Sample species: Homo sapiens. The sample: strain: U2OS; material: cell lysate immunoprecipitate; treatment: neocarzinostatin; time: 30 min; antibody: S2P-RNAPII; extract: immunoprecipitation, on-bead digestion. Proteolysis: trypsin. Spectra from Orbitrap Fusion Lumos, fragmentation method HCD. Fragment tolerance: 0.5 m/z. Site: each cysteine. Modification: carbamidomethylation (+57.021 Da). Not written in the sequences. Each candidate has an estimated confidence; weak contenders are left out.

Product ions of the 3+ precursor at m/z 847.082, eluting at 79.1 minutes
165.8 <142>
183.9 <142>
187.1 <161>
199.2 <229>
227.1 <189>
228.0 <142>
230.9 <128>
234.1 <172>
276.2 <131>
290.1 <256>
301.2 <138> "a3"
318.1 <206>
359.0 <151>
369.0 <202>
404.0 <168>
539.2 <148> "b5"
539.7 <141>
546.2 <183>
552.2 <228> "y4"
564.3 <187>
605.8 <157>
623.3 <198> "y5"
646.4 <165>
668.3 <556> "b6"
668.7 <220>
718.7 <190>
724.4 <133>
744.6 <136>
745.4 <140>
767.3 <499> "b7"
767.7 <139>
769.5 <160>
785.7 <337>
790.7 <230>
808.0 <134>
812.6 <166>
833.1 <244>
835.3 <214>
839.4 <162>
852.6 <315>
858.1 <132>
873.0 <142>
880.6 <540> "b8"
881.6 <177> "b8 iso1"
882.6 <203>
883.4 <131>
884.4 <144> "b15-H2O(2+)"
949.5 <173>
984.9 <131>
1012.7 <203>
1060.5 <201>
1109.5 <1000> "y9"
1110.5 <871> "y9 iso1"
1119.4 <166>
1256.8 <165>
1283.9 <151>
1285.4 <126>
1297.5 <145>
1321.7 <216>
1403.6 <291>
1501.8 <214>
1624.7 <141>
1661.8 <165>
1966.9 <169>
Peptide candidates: {"RATPIEVLCENFPEEMATYLR": 0.99}
Mods: only the fixed ones
Formula: C111H175N29O35S2
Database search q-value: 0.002
Stretches of unproven order: R1-I5, C9-F12, P13-M16, T18-R21